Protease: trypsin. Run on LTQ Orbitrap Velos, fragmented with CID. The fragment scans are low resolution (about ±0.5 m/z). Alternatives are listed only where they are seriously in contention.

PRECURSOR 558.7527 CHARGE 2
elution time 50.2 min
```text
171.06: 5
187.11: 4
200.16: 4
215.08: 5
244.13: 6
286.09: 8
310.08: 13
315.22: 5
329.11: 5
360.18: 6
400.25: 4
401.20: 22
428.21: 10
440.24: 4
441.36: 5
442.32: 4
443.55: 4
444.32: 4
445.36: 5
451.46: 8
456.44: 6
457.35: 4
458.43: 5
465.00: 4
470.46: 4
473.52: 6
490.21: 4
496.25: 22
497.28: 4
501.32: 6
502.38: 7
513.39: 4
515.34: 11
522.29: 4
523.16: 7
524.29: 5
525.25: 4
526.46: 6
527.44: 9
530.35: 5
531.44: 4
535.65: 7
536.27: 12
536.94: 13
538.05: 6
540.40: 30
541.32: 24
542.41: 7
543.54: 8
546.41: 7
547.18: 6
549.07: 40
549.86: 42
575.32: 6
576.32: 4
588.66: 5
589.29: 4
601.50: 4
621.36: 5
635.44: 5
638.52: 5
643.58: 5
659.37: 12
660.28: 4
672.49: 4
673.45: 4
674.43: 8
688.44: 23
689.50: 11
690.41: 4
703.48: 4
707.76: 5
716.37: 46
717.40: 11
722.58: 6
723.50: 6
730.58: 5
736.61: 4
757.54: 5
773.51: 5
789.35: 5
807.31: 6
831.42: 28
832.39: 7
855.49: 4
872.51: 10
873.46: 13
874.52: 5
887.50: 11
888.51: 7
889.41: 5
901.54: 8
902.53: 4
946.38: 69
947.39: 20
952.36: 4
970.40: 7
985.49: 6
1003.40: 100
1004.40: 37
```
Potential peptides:
#1 IGDDGYWYK - 0.99
Mods: none; Chemical formula: C53H69N11O16; Explained intensity: 47%; Backbone bonds with an ion: 8 of 8; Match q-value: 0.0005; Observed mass: 1115.491 Da; Residues whose order the peaks leave open: none
Assignments: b2 = 171.06, b3 = 286.09, y2 = 310.08, b4 = 401.20, b5-H2O = 440.24, y3 = 496.25, y3 isotope = 497.28, prec-H2O++ = 549.86, b6 = 621.36, y4 = 659.37, y4 isotope = 660.28, y5 = 716.37, y5 isotope = 717.40, b7-H2O = 789.35, b7 = 807.31, y6 = 831.42, y6 isotope = 832.39, y7 = 946.38, y7 isotope = 947.39, b8-H2O = 952.36, b8 = 970.40, y8-H2O = 985.49, y8 = 1003.40, y8 isotope = 1004.40